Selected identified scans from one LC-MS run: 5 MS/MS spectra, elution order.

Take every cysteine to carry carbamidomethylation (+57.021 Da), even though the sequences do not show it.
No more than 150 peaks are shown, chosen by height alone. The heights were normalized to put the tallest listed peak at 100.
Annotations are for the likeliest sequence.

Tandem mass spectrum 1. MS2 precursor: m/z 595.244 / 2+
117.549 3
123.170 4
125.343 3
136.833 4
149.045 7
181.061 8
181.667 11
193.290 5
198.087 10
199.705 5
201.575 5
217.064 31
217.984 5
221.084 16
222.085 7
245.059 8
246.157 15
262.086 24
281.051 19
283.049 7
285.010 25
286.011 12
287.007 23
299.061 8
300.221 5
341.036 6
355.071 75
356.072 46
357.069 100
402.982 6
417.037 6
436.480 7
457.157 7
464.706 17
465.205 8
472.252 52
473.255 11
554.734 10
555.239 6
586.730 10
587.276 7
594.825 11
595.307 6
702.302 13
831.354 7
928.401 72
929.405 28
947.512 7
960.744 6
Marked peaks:
928.401 → y8+
472.252 → y4+
929.405 → y8+ isotope
262.086 → b2+
464.706 → y8++
246.157 → y2+
702.302 → y6+
473.255 → y4+ isotope
198.087 → b2-CH4SO+
586.730 → prec-NH3++
245.059 → b2-NH3+
465.205 → y8++ isotope
831.354 → y7+
457.157 → internal PEDD
587.276 → y5+
Proposed sequence: M(ox)NPEDDPEAR
Confidence in the match: confident
Matched intensity: 36%; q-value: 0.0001; Source protein: Possible conserved membrane protein (Rv0314c, O07241); Residues the ladder does not order: M1-N2, P7-E8, A9-R10

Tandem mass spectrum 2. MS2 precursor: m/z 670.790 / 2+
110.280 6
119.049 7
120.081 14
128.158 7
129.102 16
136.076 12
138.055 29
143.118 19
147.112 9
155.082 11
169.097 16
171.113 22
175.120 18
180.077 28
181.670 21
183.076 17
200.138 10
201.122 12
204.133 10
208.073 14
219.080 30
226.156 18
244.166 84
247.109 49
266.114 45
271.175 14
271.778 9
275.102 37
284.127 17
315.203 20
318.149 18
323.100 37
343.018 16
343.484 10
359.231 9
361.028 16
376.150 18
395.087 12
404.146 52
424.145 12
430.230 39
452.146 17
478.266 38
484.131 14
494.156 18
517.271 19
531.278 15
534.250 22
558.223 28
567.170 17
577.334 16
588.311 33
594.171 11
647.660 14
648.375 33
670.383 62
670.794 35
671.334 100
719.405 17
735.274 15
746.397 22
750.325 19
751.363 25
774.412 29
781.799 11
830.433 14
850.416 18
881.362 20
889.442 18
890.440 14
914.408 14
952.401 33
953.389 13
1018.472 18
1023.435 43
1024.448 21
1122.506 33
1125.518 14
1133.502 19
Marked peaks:
1023.435 → y9+
670.794 → prec++
1122.506 → y10+
952.401 → y8+
219.080 → b2+
534.250 → y4+
881.362 → y7+
750.325 → y6+
175.120 → y1+
318.149 → b3+
155.082 → b2-CH4SO+
Proposed sequence: AM(ox)VAAMTDMNNR
Confidence in the match: confident
Matched intensity: 16%; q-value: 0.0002; Source protein: Carboxylesterase/lipase Culp6 (cut6, O53581); Residues the ladder does not order: A1-M2, T7-D8, M9-N11

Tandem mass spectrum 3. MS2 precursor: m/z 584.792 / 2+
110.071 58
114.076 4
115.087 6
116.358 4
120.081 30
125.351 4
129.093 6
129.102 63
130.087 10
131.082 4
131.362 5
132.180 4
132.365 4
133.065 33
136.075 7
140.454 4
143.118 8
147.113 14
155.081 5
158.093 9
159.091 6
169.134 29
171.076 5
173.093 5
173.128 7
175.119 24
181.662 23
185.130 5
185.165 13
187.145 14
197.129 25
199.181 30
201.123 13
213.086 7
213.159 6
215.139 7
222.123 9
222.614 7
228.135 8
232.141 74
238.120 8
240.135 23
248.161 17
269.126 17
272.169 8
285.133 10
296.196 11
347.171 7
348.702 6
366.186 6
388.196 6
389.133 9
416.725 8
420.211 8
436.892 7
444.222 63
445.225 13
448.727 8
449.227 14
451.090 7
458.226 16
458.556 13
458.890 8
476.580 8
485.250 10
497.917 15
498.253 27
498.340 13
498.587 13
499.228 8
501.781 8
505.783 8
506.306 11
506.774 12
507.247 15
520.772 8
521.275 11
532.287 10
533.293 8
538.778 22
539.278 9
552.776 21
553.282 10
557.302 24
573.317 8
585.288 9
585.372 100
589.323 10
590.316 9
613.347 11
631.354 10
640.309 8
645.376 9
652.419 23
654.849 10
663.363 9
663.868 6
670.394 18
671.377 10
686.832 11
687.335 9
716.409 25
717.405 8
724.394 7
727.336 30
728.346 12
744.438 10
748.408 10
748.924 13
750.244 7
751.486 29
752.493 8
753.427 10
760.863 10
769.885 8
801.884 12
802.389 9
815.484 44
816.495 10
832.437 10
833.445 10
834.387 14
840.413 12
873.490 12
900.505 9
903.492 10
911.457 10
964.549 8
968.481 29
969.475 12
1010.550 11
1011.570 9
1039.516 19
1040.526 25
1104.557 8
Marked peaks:
232.141 → y2+
120.081 → Imm-F
175.119 → y1+
458.226 → b4+
158.093 → y1-NH3+
228.135 → b2+
Proposed sequence: NLTEFGFGAGR
Confidence in the match: fairly confident
Matched intensity: 8%; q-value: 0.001; Source protein: Uncharacterized protein (ERS007681_01212, A0A0T9EAF1); Residues the ladder does not order: N1-L2, T3-E4, F5-A9
Probably co-isolated: EKGLTLTHELVHFTK (3+, m/z 584.99): y1+ 147.113, y2+ 248.161, y4+ 532.287, y5+ 631.354, y6+ 744.438, y7+ 873.490, y8+ 1010.550

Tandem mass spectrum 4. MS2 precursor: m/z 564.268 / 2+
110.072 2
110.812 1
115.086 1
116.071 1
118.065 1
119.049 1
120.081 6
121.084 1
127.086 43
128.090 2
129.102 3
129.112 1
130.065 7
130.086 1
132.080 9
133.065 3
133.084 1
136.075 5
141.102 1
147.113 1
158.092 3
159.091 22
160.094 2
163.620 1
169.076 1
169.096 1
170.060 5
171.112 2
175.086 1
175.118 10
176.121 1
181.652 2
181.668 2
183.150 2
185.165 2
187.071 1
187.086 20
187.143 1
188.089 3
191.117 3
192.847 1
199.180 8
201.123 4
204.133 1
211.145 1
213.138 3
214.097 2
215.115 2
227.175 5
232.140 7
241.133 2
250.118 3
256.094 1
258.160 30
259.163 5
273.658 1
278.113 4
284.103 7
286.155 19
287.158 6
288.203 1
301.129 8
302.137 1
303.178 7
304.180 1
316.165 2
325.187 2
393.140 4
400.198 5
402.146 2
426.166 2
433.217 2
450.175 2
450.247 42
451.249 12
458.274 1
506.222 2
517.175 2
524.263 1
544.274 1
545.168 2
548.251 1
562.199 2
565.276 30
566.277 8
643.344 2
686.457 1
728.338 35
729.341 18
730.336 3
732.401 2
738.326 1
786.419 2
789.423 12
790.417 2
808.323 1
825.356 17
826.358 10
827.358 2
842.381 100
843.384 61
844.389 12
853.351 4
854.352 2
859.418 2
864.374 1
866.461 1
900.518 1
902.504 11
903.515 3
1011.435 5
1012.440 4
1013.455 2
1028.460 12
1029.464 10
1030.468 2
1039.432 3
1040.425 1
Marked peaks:
842.381 → y7+
843.384 → y7+ isotope
450.247 → y4+
728.338 → y6+
258.160 → a2+
159.091 → Imm-W
286.155 → b2+
729.341 → y6+ isotope
825.356 → b6+
1028.460 → y8+
451.249 → y4+ isotope
844.389 → y7+ 2nd isotope
826.358 → b6+ isotope
1029.464 → y8+ isotope
175.118 → y1+
301.129 → internal WN
232.140 → y2+
303.178 → y3+
287.158 → b2+ isotope
120.081 → Imm-F
259.163 → a2+ isotope
136.075 → Imm-Y
1011.435 → y8-NH3+
400.198 → b3+
278.113 → internal NY
393.140 → internal NYD
1012.440 → y8-NH3+ isotope
250.118 → internal NY-CO
158.092 → y1-NH3+
506.222 → y8-NH3++
433.217 → y4-NH3+
1030.468 → y8+ 2nd isotope
160.094 → Imm-W isotope
215.115 → y2-NH3+
426.166 → internal YDF
827.358 → b6+ 2nd isotope
548.251 → y5-NH3+
304.180 → y3+ isotope
176.121 → y1+ isotope
121.084 → Imm-F isotope
129.112 → Imm-R
Proposed sequence: VWNYDFAGR
Confidence in the match: confident
Matched intensity: 64%; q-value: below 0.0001; Source protein: Transcriptional regulatory protein TrcR (trcR, L7N689); Residues the ladder does not order: Y4-D5

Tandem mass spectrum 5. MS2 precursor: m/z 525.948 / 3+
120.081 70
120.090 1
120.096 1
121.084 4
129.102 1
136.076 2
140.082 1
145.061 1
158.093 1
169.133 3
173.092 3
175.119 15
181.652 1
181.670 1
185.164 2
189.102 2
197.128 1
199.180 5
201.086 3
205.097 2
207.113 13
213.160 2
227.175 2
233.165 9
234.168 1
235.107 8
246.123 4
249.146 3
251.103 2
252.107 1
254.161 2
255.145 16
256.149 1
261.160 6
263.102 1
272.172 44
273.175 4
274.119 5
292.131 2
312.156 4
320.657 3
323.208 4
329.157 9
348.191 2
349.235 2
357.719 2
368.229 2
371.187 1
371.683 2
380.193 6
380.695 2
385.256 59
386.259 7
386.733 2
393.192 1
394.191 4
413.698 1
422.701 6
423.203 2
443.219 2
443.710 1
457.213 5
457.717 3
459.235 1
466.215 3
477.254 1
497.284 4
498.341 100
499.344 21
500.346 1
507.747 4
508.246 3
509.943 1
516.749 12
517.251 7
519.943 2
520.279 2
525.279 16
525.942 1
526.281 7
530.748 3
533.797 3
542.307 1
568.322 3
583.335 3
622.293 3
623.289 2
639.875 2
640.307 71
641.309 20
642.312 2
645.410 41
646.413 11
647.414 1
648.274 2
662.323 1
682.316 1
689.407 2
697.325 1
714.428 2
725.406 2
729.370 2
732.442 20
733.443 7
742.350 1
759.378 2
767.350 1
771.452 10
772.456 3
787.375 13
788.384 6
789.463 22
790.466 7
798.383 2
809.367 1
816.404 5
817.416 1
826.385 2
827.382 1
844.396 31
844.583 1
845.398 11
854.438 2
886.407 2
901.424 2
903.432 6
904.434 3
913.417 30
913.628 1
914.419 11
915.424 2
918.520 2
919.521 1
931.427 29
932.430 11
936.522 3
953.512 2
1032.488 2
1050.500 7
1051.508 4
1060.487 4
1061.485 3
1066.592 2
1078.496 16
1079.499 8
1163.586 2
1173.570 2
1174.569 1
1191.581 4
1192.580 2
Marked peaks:
498.341 → y4+
640.307 → b6+
120.081 → Imm-F
385.256 → y3+
272.172 → y2+
645.410 → y5+
844.396 → b8+
913.417 → b9-H2O+
931.427 → b9+
789.463 → y7+
499.344 → y4+ isotope
732.442 → y6+
641.309 → b6+ isotope
1078.496 → b10+
255.145 → y2-NH3+
175.119 → y1+
207.113 → internal SF-CO
787.375 → b7+
914.419 → b9-H2O+ isotope
932.430 → b9+ isotope
845.398 → b8+ isotope
646.413 → y5+ isotope
771.452 → y7-H2O+
329.157 → b3+
233.165 → internal FL-CO
235.107 → internal SF
1079.499 → b10+ isotope
1050.500 → a10+
790.466 → y7+ isotope
386.259 → y3+ isotope
733.443 → y6+ isotope
903.432 → a9+
788.384 → b7+ isotope
261.160 → internal FL
422.701 → b8++
816.404 → a8+
457.213 → b9-H2O++
274.119 → internal FGS-H2O
199.180 → internal LI-CO
312.156 → internal PVD
1060.487 → b10-H2O+
1191.581 → b11+
1051.508 → a10+ isotope
273.175 → y2+ isotope
323.208 → y5++
121.084 → Imm-F isotope
394.191 → b7++
904.434 → a9+ isotope
320.657 → b6++
772.456 → y7-H2O+ isotope
169.133 → internal PV-CO
1061.485 → b10-H2O+ isotope
457.717 → b9-H2O++ isotope
622.293 → b6-H2O+
466.215 → b9++
530.748 → b10-H2O++
1163.586 → a11+
826.385 → b8-H2O+
519.943 → prec-H2O+++
918.520 → y8-H2O+
759.378 → a7+
205.097 → b4-NH3++
368.229 → y3-NH3+
1192.580 → b11+ isotope
348.191 → internal SFL
1173.570 → b11-H2O+
520.279 → prec-H2O+++ isotope
292.131 → internal FGS
642.312 → b6+ 2nd isotope
227.175 → internal LI
357.719 → y6-H2O++
714.428 → y6-H2O+
423.203 → b8++ isotope
254.161 → y2-H2O+
915.424 → b9-H2O+ 2nd isotope
158.093 → y1-NH3+
197.128 → internal PV
413.698 → b8-H2O++
263.102 → internal DF
919.521 → y8-H2O+ isotope
1174.569 → b11-H2O+ isotope
827.382 → b8-H2O+ isotope
145.061 → a2+
234.168 → internal FL-CO isotope
500.346 → y4+ 2nd isotope
647.414 → y5+ 2nd isotope
256.149 → y2-NH3+ isotope
Proposed sequence: DGRPVDFGSFLIPR
Confidence in the match: confident
Matched intensity: 85%; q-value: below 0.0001; Source protein: Flavin-dependent monooxygenase, oxygenase subunit HsaA (hsaA, P9WJA1); Residues the ladder does not order: D1-R3, P4-D6

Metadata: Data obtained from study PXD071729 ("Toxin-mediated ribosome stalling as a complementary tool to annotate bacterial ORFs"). The biological material was derived from Mycobacterium tuberculosis H37Rv. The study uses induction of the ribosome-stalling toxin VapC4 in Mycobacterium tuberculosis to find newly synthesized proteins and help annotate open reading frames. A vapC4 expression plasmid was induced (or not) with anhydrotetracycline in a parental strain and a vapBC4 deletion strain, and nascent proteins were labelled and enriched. Proteins were cut into peptides with trypsin. MS/MS acquired on Orbitrap Eclipse.